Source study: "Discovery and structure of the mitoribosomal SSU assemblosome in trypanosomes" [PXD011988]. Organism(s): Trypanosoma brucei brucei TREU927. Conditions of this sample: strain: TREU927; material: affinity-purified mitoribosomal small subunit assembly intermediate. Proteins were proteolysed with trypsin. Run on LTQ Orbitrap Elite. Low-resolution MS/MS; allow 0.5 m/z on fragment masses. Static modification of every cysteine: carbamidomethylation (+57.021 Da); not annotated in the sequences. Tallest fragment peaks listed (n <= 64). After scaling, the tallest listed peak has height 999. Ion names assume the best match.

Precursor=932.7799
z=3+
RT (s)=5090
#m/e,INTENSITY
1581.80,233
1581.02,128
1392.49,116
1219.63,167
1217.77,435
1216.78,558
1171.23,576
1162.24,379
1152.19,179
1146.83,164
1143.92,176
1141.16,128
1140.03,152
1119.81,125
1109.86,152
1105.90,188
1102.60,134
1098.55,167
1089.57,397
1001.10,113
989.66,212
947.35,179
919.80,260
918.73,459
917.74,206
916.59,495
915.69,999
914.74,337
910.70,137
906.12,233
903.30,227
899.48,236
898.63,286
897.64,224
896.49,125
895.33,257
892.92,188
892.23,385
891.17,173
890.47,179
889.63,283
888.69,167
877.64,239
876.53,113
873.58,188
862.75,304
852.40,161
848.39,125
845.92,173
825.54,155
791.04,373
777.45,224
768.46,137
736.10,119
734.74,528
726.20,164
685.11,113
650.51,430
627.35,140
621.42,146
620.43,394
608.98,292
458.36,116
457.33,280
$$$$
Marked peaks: 457.33 [y4], 620.43 [y5 +Y], 877.64 [y8 +GLS], 1119.81 [y10 +EL], 1216.78 [y11 +P], 608.98 [y11(2+)], 685.11 [b10(2+)], 734.74 [b11(2+) +V], 791.04 [b12(2+) +I], 1102.60 [y10-17], 458.36 [y4 13C], 621.42 [y5 13C], 1217.77 [y11 13C]
Best match: NMHFWDM[Oxidation]IYNVIPELGLSYPGQR
Confidence: 55%
Alternatives: NM[Oxidation]HFWDMIYNVIPELGLSYPGQR (35%)
Same sequence; the site is what is uncertain.
Source protein: AMP-dependent synthetase/ligase domain-containing protein (Tb06.4M18.120, Q584V5)
Position in protein: 186-208
Neutral mass: 2795.318 Da